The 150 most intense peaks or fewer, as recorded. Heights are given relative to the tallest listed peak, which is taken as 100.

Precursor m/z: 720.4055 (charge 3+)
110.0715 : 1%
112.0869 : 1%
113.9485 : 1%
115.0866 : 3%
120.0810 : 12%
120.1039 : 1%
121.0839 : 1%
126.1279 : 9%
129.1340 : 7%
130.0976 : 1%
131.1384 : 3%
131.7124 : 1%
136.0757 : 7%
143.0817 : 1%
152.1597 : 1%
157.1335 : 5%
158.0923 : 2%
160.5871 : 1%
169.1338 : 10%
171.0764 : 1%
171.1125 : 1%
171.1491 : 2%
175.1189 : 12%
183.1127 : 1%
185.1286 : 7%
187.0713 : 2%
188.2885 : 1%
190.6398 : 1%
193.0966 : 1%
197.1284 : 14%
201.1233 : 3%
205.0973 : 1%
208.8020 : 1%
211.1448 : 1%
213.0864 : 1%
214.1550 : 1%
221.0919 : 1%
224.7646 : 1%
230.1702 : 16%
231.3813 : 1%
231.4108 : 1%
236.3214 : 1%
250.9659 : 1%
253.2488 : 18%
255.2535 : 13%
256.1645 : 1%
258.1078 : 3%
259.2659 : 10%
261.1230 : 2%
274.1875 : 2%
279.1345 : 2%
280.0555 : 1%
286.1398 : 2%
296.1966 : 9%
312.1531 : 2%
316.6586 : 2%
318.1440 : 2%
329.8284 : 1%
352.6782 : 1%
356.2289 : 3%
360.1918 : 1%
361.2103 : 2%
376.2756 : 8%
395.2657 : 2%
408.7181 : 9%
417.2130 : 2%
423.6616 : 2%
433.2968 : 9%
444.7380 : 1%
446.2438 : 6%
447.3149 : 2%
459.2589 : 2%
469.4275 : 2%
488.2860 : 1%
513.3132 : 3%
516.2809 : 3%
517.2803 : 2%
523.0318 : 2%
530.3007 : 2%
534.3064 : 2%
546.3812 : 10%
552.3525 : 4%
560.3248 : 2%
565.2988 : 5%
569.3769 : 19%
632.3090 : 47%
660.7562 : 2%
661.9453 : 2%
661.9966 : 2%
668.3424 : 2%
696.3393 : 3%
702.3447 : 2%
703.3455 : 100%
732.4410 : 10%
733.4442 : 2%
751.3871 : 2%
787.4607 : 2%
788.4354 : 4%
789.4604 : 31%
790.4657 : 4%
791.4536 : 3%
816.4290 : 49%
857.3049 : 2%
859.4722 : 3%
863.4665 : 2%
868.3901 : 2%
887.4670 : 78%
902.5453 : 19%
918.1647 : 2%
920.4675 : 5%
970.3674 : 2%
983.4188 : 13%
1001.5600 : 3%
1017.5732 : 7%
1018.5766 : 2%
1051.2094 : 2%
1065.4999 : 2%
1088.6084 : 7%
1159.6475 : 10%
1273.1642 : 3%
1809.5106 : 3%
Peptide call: (tmt)-SEADALAIAADIGYPVVVR, probability 0.99
Modifications: a TMT 6/10/11-plex tag on the N-terminus; Molecular formula: C94[13C]4H160N23[15N]O30; Calculated mass: 2158.1837 Da; Error: +5.1 ppm; Intensity explained: 72%; Bond coverage: 14 of 18; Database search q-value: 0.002; Residues the ladder does not order: S1-E2, A3-D4, P15-V17
Interpreted peaks: 175.1189: y1+, 274.1875: y2+, 569.3769: y5+, 732.4410: y6+, 789.4604: y7+, 902.5453: y8+, 1017.5732: y9+, 1088.6084: y10+, 1159.6475: y11+, 446.2438: b2+, 632.3090: b4+, 703.3455: b5+, 816.4290: b6+, 887.4670: b7+, 158.0923: y1-NH3+, 356.2289: y3-NH3+, 552.3525: y5-NH3+, 788.4354: a6+, 859.4722: a7+, 115.0866: internal AA-CO, 143.0817: internal AA, 157.1335: internal AL-CO, 169.1338: internal PV-CO, 171.1125: internal IG, 185.1286: internal AL, 187.0713: internal AD, 193.0966: internal GY-CO, 197.1284: internal PV, 221.0919: internal GY, 256.1645: internal ALA, 258.1078: internal ADA, 261.1230: internal YP, 286.1398: internal DIG, 296.1966: internal PVV, 318.1440: internal GYP, 360.1918: internal YPV, 395.2657: internal PVVV, 417.2130: internal GYPV, 459.2589: internal YPVV, 112.0869: immonium R-NH3, 136.0757: immonium Y, 230.1702: intact tag, 126.1279: reporter, 129.1340: reporter, 131.1384: reporter, 733.4442: y6+ isotope, 790.4657: y7+ isotope, 1018.5766: y9+ isotope

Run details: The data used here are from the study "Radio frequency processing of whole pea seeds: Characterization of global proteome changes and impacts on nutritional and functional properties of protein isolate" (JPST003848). The origin of the sample is Lathyrus oleraceus subsp. oleraceus. Conditions of this sample: material: seed protein isolate. Cleaved with trypsin. Tandem mass spectra were obtained on Q Exactive.